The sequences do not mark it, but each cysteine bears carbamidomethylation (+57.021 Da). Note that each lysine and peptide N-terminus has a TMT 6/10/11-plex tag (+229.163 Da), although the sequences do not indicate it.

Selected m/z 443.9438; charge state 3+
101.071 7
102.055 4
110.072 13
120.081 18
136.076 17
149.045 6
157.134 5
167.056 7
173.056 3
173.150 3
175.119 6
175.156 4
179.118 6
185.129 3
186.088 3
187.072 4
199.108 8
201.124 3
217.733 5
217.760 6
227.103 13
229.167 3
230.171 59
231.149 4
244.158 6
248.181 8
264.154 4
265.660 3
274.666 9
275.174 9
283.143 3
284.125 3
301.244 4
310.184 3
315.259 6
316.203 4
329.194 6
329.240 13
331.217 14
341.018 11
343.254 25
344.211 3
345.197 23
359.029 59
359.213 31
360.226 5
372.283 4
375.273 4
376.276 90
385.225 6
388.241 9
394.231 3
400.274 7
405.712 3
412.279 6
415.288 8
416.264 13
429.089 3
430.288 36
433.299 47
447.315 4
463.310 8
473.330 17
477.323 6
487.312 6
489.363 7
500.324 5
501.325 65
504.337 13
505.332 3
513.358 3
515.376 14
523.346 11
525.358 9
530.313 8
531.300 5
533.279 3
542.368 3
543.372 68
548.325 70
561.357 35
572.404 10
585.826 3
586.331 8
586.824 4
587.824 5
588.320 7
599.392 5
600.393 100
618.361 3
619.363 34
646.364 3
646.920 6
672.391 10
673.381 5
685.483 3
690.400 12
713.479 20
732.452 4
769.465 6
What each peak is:
376.28,y1+ +K
504.34,y2+ +Q
561.36,y3+ +G
690.40,y4+ +E
394.23,y5++ +P
343.25,b1+ +I
430.29,b2+ +S
543.37,b3+ +L
769.47,b5+ +PE
487.31,y2-NH3+
244.16,y2-NH3++
672.39,y4-H2O+
385.23,y5-H2O++
412.28,b2-H2O+
525.36,b3-H2O+
315.26,a1+
515.38,a3+
284.13,int. PEG
101.07,imm Q
102.06,imm E
230.17,tag ion
Likeliest peptide: ISLPEGQK
How sure: 0.99
Could also be: none
PTMs: only the fixed ones
Molecular formula: C54[13C]8H106N12[15N]2O17
Source protein: Threonine--tRNA ligase, mitochondrial (Tars2, Q68FW7)
Protein positions: 68-75
Taxon: Rattus norvegicus

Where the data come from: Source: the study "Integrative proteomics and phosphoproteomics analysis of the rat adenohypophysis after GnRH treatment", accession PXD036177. Source organism: Rattus norvegicus. Conditions of this sample: material: adenohypophysis; multiplexed conditions: negative control and GnRH (gonadorelin) treated. Enzyme used for proteolysis: trypsin. Which instrument and fragmentation? Q Exactive HF and HCD.